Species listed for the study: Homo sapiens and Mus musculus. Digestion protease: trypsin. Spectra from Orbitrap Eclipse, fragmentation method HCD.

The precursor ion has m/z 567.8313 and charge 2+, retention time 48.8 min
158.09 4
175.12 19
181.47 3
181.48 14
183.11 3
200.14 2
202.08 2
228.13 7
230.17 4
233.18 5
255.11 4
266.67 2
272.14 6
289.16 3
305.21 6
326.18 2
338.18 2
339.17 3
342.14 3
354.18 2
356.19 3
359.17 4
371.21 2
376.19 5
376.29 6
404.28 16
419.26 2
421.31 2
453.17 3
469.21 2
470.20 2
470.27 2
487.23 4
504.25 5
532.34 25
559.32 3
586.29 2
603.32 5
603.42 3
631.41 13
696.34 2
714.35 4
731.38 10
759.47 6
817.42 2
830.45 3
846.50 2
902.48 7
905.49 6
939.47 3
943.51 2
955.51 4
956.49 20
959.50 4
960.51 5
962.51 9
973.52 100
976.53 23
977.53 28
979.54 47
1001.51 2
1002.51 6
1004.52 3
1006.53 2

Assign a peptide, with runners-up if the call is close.
[+304.2071]-VQVQSNR
Probability: 0.99

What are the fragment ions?
158.09 y1-17, 175.12 y1, 272.14 y2-17, 289.16 y2, 305.21 cleaved tag, 356.19 internal QVQ, 359.17 y3-17, 376.19 y3, 376.29 a1, 404.28 b1, 487.23 y4-17, 504.25 y4, 532.34 b2, 559.32 precursor-17^2, 586.29 y5-17, 603.32 y5, 603.42 a3, 631.41 b3, 714.35 y6-17, 731.38 y6, 759.47 b4, 846.50 b5

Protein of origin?
Microtubule-actin cross-linking factor 1, isoforms 1/2/3/4 (Macf1, Q9QXZ0, Mus musculus), residues 246 to 252.

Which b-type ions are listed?
b1, b2, b3, b4 and b5.